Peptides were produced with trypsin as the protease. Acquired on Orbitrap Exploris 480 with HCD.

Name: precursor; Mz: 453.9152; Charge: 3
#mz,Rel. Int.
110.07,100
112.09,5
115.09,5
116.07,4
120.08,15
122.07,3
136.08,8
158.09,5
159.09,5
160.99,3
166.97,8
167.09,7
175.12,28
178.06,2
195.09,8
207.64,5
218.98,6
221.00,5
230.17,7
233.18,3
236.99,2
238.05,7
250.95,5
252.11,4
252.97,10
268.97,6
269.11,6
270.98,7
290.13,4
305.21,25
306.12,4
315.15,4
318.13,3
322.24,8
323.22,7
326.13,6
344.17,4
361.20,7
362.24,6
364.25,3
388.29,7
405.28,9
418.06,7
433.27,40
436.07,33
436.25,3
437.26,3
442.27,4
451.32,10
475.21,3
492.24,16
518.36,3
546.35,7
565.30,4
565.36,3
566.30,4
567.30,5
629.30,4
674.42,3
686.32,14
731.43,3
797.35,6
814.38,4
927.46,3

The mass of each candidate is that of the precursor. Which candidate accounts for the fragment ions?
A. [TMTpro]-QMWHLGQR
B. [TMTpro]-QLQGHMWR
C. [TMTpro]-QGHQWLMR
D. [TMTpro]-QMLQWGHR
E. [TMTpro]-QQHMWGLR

B
Matched fragment ions of the b and y series: 3 for A, 12 for B, 3 for C, 3 for D and 3 for E.

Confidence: 99%
Peak assignments: {"110.07": "immonium H", "112.09": "immonium R-NH3", "158.09": "y1-NH3", "159.09": "immonium W", "167.09": "internal GH-CO", "175.12": "y1", "195.09": "internal GH", "269.11": "internal HM", "290.13": "internal MW-CO", "305.21": "tag ion", "315.15": "y4^2+", "318.13": "internal MW", "326.13": "internal GHM", "344.17": "y2-NH3", "361.20": "y2", "405.28": "a1", "433.27": "b1", "475.21": "y3-NH3", "492.24": "y3", "518.36": "a2", "546.35": "b2", "629.30": "y4", "674.42": "b3", "686.32": "y5", "731.43": "b4", "797.35": "y6-NH3", "814.38": "y6", "927.46": "y7"}